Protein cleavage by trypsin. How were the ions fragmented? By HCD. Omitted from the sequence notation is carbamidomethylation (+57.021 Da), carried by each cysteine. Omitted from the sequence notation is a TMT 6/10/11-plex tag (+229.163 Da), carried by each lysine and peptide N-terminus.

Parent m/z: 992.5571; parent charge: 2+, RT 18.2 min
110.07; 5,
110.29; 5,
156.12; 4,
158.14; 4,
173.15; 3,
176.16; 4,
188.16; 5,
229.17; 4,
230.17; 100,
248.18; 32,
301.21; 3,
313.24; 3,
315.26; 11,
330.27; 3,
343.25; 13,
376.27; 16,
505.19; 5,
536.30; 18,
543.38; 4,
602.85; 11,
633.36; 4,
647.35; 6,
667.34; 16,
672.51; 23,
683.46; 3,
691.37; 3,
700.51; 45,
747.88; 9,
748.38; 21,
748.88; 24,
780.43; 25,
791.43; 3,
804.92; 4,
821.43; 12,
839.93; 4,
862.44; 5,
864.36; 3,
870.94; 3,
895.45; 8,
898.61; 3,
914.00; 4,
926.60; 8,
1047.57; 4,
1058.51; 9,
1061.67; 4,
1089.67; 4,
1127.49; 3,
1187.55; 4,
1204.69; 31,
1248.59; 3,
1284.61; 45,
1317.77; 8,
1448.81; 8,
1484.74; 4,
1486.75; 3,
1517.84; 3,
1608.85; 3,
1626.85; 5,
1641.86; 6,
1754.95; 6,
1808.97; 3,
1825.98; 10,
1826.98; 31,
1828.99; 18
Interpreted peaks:
- y1, 376.27
- y2, 536.30
- y3, 667.34
- y4, 780.43
- y5, 895.45
- y6, 1058.51
- y7, 1187.55
- y8, 1284.61
- y9, 1641.86
- y9^2, 821.43
- b1, 343.25
- b2, 700.51
- b4, 926.60
- b5, 1089.67
- b6, 1204.69
- b6^2, 602.85
- b7, 1317.77
- b8, 1448.81
- b9, 1608.85
- b9^2, 804.92
- a1, 315.26
- a2, 672.51
- a4, 898.61
- a5, 1061.67
- int(PEYD), 505.19
- intact tag, 230.17
Putative peptide: LKPEYDIMCK (0.99)
PTMs: only the fixed ones
Chemical formula: C81[13C]12H153N16[15N]3O23S2
Theoretical neutral mass: 1983.1142 Da
Precursor mass error: -7.3 ppm
Intensity explained: 63%
Cleavages seen: 9 of 9
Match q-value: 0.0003